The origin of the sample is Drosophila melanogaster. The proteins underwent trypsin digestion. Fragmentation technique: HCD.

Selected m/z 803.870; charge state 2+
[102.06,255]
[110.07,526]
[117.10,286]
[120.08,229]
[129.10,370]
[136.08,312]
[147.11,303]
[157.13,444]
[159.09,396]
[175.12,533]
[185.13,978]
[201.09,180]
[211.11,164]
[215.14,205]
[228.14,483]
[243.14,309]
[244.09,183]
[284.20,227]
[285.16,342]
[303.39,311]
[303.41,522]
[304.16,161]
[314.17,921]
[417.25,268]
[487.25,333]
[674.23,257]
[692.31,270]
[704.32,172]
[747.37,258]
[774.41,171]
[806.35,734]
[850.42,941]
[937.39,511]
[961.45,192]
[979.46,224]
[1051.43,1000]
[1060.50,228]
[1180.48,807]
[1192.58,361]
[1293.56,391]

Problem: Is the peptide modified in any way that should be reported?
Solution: Yes, specifically carbamidomethylation on C9.

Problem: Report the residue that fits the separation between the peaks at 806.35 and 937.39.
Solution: The gap amounts to 131.04; the matching residue is methionine (M) at residue mass 131.04.

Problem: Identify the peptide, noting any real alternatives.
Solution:
- LAELENMNC[Carbamidomethyl]DLER (0.99)

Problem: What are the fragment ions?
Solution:
- 102.06: immonium E
- 157.13: a2
- 175.12: y1
- 185.13: b2
- 201.09: int AE
- 215.14: int EL-CO
- 243.14: int EL
- 244.09: int EN
- 304.16: y2
- 314.17: b3
- 417.25: y3
- 692.31: y5
- 806.35: y6
- 937.39: y7
- 1051.43: y8
- 1180.48: y9
- 1293.56: y10

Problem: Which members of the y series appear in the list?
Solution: y1, y2, y3, y5, y6, y7, y8, y9 and y10.

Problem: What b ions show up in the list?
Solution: b2 and b3.